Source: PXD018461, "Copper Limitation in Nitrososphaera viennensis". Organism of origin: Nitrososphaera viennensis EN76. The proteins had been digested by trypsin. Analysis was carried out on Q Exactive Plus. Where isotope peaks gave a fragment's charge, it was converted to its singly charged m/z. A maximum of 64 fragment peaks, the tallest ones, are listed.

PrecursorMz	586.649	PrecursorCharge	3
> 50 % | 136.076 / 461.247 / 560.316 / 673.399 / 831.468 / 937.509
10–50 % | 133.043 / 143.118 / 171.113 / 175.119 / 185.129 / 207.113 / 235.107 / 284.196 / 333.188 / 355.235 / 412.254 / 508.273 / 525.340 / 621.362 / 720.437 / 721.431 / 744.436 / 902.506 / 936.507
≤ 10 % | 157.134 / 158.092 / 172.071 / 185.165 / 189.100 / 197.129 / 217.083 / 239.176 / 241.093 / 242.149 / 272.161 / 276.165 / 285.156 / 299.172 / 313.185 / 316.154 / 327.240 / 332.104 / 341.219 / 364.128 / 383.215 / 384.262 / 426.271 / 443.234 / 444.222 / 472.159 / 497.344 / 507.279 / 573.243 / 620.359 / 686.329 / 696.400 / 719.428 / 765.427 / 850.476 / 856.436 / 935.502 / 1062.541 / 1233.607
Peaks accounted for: 175.119 (y1), 276.165 (y2), 333.188 (y3), 461.247 (y4), 560.316 (y5), 673.399 (y6), 744.436 (y7), 831.468 (y8), 902.506 (y9), 1062.541 (y10), 1233.607 (y12), 171.113 (b2), 284.196 (b3), 355.235 (b4), 412.254 (b5), 525.340 (b6), 696.400 (b8), 856.436 (b9), 158.092 (y1-17), 443.234 (y4-18), 444.222 (y4-17), 143.118 (a2), 327.240 (a4), 384.262 (a5), 497.344 (a6), 157.134 (AI-28 internal), 172.071 (GN internal), 185.129 (AI internal), 242.149 (IAG internal), 272.161 (SAL internal), 285.156 (IGN internal), 299.172 (AGIG internal), 313.185 (AIAG internal), 332.104 (GNC[+57.0215] internal), 341.219 (LVQ internal), 133.043 (Imm-C(cam))
Matches: {"VAIAGIGNC[+57.0215]ASALVQGTR": "99%"}
Share of listed intensity explained: 66% | Bond coverage: 15 of 17 | Protein: Myo-inositol-1-phosphate synthase (ino, A0A060HMU4) | Location: 12-29 | Organism: Nitrososphaera viennensis | Measured neutral mass: 1756.925 Da | Order taken from the database: V1-A2, G7-N8